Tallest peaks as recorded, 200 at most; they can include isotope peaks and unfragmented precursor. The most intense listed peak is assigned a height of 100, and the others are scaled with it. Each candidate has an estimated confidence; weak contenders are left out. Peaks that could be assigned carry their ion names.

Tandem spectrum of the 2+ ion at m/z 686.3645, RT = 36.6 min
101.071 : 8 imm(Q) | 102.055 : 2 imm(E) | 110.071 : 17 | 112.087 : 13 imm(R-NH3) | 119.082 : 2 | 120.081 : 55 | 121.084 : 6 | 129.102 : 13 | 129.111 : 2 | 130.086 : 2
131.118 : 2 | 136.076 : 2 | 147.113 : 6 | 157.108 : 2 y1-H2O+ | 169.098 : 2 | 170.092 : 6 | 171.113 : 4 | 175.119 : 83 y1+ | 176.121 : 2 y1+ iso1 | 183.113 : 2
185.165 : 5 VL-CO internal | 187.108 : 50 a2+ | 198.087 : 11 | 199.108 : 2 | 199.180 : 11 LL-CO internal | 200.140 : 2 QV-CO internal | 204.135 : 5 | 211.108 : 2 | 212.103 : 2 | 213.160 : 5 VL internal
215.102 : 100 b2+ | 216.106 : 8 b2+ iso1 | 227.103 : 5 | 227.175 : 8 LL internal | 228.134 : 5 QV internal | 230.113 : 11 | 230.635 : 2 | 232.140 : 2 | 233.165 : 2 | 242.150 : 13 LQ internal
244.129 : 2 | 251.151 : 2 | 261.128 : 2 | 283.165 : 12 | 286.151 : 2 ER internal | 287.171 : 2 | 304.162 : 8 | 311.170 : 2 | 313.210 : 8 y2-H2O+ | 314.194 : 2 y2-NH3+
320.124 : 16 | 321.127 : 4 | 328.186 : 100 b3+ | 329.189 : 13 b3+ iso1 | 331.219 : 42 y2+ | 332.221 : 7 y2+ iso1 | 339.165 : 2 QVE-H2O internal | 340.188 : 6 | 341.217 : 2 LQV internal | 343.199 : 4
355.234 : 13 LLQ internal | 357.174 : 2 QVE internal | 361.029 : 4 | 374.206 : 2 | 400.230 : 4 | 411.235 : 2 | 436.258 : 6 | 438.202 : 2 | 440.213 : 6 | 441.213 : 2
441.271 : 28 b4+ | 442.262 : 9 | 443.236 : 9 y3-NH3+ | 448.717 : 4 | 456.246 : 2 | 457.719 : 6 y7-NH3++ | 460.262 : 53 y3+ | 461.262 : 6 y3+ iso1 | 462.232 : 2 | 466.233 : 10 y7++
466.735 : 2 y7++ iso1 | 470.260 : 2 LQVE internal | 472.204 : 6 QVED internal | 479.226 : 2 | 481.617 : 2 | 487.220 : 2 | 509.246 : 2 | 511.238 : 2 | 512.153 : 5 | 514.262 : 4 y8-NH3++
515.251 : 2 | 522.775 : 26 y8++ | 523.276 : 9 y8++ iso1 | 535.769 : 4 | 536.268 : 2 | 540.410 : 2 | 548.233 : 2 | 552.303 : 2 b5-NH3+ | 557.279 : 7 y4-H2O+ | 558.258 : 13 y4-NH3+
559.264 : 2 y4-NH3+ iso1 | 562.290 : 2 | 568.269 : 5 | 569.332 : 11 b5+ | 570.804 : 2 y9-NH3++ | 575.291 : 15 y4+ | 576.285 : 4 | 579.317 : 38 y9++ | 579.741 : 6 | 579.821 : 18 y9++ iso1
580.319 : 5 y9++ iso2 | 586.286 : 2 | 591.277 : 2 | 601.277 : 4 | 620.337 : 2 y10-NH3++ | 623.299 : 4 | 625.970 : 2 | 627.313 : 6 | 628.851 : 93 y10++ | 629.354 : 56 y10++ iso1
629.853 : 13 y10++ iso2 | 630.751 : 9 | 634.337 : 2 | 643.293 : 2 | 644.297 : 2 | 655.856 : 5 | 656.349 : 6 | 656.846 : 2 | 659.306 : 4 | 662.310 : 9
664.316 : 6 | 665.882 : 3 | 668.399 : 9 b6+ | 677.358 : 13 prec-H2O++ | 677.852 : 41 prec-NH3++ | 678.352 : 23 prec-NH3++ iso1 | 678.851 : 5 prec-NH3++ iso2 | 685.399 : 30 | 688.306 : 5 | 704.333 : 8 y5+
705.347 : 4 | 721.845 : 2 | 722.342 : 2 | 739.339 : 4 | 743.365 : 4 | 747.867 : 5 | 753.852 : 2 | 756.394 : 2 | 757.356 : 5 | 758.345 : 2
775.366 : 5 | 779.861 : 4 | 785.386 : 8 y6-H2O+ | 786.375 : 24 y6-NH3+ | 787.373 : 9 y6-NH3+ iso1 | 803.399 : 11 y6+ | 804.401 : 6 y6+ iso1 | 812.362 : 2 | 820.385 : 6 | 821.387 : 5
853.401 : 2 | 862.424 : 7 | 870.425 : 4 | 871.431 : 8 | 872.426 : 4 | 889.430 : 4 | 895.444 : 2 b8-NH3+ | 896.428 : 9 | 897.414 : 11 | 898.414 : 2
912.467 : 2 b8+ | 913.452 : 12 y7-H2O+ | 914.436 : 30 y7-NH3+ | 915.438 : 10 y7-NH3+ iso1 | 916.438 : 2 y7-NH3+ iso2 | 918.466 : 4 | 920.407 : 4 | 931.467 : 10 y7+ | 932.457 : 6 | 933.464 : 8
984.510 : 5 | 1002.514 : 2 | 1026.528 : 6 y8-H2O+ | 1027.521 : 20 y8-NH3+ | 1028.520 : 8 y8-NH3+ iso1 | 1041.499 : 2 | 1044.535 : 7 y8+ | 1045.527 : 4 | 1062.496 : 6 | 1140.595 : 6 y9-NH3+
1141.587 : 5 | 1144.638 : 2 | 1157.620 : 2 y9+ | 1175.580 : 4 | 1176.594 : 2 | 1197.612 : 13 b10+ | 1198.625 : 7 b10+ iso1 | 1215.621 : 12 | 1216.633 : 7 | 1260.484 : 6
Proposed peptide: DVLLQVEDERR [99%]
Modified residues: none
Elemental formula: C57H98N18O21
Matched intensity: 67%
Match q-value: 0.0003
Protein: Myosin-9 (Myh9, Q8VDD5)
Residues: 1846-1856
Protein's organism: Mus musculus
Precursor neutral mass: 1370.714 Da
Order taken from the database: none

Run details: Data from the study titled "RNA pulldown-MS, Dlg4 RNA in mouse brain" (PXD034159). The sample derives from Mus musculus. Sample details: material: brain lysate; extract: RNA pulldown eluate (biotin elution). Peptides were generated by digestion with trypsin. The mass spectrometer used for acquisition was Q Exactive HF.